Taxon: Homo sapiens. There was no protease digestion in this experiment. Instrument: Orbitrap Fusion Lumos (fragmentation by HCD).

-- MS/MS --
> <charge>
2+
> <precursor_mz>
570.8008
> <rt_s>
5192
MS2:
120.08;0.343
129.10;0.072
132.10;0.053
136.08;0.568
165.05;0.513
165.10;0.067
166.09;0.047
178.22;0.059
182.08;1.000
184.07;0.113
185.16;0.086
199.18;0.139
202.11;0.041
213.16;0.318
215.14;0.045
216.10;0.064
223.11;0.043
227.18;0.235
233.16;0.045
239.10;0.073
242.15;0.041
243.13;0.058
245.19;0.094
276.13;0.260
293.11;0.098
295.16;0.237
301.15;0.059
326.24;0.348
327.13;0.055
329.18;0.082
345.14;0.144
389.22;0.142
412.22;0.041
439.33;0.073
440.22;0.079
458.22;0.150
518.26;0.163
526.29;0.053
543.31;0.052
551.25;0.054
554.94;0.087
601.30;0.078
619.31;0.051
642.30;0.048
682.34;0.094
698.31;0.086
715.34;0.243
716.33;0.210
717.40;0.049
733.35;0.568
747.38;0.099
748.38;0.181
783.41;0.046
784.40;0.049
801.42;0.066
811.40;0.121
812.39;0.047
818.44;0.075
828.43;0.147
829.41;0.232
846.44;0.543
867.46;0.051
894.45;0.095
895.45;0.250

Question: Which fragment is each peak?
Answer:
182.08: y1
295.16: y2
276.13: b2
389.22: b3
518.26: b4
619.31: b5
733.35: b6
846.44: b7
601.30: b5-H2O
715.34: b6-H2O
716.33: b6-NH3
828.43: b7-H2O
829.41: b7-NH3
818.44: a7
199.18: int LL-CO
215.14: int LE-CO
216.10: int TN
227.18: int LL
242.15: int QL
243.13: int LE
329.18: int TNL
458.22: int LETN
120.08: immonium F
136.08: immonium Y

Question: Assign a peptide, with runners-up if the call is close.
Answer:
1. FQLETNLLY (confidence 99%)

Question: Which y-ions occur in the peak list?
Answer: y1 and y2.